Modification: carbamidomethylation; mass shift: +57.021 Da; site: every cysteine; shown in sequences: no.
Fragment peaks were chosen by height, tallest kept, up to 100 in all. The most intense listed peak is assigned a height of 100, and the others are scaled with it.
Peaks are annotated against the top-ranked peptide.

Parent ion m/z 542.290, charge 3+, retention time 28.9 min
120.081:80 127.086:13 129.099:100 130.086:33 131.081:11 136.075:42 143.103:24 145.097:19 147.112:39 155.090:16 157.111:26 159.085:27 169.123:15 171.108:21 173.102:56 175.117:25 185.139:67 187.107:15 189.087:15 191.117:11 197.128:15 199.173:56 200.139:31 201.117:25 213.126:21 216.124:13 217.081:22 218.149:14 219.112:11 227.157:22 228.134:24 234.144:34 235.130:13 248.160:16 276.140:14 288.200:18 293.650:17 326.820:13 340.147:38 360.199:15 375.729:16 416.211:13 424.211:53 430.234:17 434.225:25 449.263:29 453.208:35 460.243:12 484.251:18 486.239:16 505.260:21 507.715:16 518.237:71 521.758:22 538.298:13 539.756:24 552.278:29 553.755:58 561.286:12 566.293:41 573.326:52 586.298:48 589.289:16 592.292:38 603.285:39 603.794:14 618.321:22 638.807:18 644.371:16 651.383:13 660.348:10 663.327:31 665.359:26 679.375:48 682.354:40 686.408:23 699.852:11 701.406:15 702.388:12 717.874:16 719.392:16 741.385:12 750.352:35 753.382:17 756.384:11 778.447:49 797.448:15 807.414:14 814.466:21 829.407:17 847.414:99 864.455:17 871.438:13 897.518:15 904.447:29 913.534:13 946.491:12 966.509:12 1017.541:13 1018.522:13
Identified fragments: y1+ (147.112), y2+ (234.144), y4+ (434.225), y5+ (505.260), y6+ (592.292), y7+ (663.327), y8+ (750.352), y9+ (847.414), y9++ (424.211), y10+ (946.491), y14++ (699.852), y15++ (756.384), b5+ (566.293), b6+ (679.375), b7+ (778.447), y1-NH3+ (130.086), y4-H2O+ (416.211), y9-H2O+ (829.407), a5+ (538.298), a6+ (651.383), internal-LDSH (453.208)
Proposed sequence: LLDSHLVPSASAAESK
Probability: 0.99
Mods: none
Chemical formula: C70H117N19O25
Cleavages seen: 12 of 15
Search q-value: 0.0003
Precursor neutral mass: 1623.848 Da
Order not shown by the fragments: D3-H5, A13-E14

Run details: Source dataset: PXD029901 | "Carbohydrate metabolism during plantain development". The analysed material came from Musa AAB Group. Sample conditions: material: fruit pulp; extract: phenol extraction, ammonium acetate precipitation, tryptic digest. Digestion protease: trypsin. What were the spectra measured on? Q Exactive.